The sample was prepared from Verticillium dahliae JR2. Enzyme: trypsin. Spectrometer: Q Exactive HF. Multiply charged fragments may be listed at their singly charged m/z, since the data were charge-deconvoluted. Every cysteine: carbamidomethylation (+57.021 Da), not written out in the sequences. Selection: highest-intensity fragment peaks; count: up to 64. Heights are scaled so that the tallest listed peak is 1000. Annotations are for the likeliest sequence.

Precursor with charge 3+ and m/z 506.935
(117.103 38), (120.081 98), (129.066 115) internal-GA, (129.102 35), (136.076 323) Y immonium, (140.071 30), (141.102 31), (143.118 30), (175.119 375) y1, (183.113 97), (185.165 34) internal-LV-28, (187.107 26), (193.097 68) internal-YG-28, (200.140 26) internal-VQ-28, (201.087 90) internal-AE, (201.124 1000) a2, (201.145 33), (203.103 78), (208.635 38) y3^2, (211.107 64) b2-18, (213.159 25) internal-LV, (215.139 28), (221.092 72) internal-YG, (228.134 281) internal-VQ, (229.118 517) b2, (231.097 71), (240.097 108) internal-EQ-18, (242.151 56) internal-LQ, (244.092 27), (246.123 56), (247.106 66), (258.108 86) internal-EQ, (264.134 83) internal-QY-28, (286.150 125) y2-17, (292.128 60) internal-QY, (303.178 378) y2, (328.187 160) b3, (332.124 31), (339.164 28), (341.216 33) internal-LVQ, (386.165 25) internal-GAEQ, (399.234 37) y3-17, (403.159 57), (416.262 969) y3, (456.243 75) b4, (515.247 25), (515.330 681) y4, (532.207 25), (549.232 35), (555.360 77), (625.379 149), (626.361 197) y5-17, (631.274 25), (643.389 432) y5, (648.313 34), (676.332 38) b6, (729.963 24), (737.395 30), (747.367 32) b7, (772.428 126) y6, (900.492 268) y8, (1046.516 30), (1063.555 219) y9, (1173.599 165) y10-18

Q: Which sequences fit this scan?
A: DLVQYGAEQVLQR (confident, 99%)

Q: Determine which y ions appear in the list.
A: y1, y2, y3, y4, y5, y6, y8 and y9.